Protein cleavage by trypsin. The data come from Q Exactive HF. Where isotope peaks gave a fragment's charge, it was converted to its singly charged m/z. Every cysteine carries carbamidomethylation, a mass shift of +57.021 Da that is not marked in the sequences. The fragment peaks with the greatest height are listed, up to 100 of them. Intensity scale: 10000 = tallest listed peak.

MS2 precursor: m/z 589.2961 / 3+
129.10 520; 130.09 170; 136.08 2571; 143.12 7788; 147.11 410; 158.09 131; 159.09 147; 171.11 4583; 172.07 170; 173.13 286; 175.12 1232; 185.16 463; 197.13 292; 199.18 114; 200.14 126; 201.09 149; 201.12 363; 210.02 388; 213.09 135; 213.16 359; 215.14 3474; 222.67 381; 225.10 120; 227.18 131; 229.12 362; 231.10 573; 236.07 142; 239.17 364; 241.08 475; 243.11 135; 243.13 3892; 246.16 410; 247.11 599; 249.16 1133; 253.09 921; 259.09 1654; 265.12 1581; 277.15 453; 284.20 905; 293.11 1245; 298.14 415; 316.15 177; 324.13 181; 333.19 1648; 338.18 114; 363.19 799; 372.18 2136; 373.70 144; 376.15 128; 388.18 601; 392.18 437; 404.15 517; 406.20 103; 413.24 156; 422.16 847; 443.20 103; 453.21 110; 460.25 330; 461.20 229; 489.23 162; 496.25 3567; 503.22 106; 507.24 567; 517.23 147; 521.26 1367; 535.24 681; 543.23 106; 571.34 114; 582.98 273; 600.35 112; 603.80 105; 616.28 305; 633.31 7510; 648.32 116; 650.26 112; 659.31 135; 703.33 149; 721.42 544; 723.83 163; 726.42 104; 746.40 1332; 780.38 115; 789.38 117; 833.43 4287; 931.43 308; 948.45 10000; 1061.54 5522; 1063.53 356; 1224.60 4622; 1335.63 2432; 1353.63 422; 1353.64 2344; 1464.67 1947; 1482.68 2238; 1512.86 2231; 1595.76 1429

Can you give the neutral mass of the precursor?
1764.866 Da, from (m/z − 1.00728) × 3.

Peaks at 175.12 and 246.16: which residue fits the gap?
The gap equals 71.04 and corresponds to alanine (A), which has a residue mass of 71.04.

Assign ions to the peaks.
136.08: imm. Y, 143.12: a2, 158.09: y1-NH3, 171.11: b2, 173.13: SI-CO internal, 175.12: y1, 185.16: VL-CO internal, 201.12: SI internal, 213.16: VL internal, 215.14: LE-CO internal, 229.12: ID internal, 231.10: EE-CO internal, 241.08: EE-H2O internal, 243.13: LE internal, 246.16: y2, 249.16: YI-CO internal, 259.09: EE internal, 265.12: EY-CO internal, 277.15: YI internal, 284.20: b3, 293.11: EY internal, 298.14: IDS-H2O internal, 316.15: IDS internal, 333.19: y3, 338.18: SIH internal, 372.18: LEE internal, 373.70: y6++, 388.18: EYI-H2O internal, 392.18: YID internal, 404.15: EEY-H2O internal, 406.20: EYI internal, 413.24: b4, 422.16: EEY internal, 453.21: DSIH internal, 496.25: y4, 535.24: LEEY internal, 603.80: y10-H2O++, 616.28: y5-NH3, 633.31: y5, 746.40: y6, 789.38: y13-H2O++, 833.43: y7, 931.43: y8-NH3, 948.45: y8, 1061.54: y9, 1224.60: y10, 1335.63: y11-H2O, 1353.64: y11, 1464.67: y12-H2O, 1482.68: y12, 1595.76: y13

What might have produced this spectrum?
AVLEEYIDSIHYSAR
Estimated probability: 99%
Other possibilities: none found

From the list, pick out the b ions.
b2, b3 and b4.